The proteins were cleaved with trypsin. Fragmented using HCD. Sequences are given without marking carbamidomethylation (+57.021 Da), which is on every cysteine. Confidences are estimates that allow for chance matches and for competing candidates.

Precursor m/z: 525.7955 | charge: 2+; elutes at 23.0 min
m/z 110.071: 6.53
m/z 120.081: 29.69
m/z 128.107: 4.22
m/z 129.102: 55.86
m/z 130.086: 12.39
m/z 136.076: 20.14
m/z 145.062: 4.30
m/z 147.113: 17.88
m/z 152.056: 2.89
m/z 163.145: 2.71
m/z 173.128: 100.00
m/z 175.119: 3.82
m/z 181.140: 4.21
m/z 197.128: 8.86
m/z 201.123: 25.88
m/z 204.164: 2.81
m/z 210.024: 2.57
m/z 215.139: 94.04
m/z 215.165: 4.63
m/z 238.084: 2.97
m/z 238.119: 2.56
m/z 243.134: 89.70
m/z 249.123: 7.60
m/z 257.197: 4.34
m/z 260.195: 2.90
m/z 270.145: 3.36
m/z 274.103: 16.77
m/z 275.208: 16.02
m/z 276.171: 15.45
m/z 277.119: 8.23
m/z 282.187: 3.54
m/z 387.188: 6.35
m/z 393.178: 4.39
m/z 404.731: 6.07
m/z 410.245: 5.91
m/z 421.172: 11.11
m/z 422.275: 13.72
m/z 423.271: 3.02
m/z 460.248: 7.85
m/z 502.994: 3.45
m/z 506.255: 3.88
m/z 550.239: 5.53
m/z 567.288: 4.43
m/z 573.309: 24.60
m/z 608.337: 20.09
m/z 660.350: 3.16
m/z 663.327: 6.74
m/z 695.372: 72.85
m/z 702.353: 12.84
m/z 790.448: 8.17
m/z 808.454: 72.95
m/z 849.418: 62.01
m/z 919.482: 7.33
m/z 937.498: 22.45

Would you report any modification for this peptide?
Negative.

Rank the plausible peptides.
LEISGEFKK
Confidence in the match: 99%

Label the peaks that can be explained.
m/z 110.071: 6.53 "unknown"
m/z 120.081: 29.69 "F immonium"
m/z 128.107: 4.22 "unknown"
m/z 129.102: 55.86 "y1-H2O"
m/z 130.086: 12.39 "y1-NH3"
m/z 136.076: 20.14 "unknown"
m/z 145.062: 4.30 "internal SG"
m/z 147.113: 17.88 "y1"
m/z 152.056: 2.89 "unknown"
m/z 163.145: 2.71 "unknown"
m/z 173.128: 100.00 "internal IS-CO"
m/z 175.119: 3.82 "unknown"
m/z 181.140: 4.21 "unknown"
m/z 197.128: 8.86 "unknown"
m/z 201.123: 25.88 "internal IS"
m/z 204.164: 2.81 "unknown"
m/z 210.024: 2.57 "unknown"
m/z 215.139: 94.04 "a2"
m/z 215.165: 4.63 "unknown"
m/z 238.084: 2.97 "unknown"
m/z 238.119: 2.56 "unknown"
m/z 243.134: 89.70 "b2"
m/z 249.123: 7.60 "internal EF-CO"
m/z 257.197: 4.34 "y2-H2O"
m/z 260.195: 2.90 "unknown"
m/z 270.145: 3.36 "unknown"
m/z 274.103: 16.77 "internal SGE"
m/z 275.208: 16.02 "y2"
m/z 276.171: 15.45 "internal FK"
m/z 277.119: 8.23 "internal EF"
m/z 282.187: 3.54 "unknown"
m/z 387.188: 6.35 "internal EISG"
m/z 393.178: 4.39 "unknown"
m/z 404.731: 6.07 "y7++"
m/z 410.245: 5.91 "unknown"
m/z 421.172: 11.11 "internal SGEF"
m/z 422.275: 13.72 "y3"
m/z 423.271: 3.02 "unknown"
m/z 460.248: 7.85 "y8-H2O++"
m/z 502.994: 3.45 "unknown"
m/z 506.255: 3.88 "unknown"
m/z 550.239: 5.53 "unknown"
m/z 567.288: 4.43 "unknown"
m/z 573.309: 24.60 "unknown"
m/z 608.337: 20.09 "y5"
m/z 660.350: 3.16 "unknown"
m/z 663.327: 6.74 "unknown"
m/z 695.372: 72.85 "y6"
m/z 702.353: 12.84 "unknown"
m/z 790.448: 8.17 "y7-H2O"
m/z 808.454: 72.95 "y7"
m/z 849.418: 62.01 "unknown"
m/z 919.482: 7.33 "y8-H2O"
m/z 937.498: 22.45 "y8"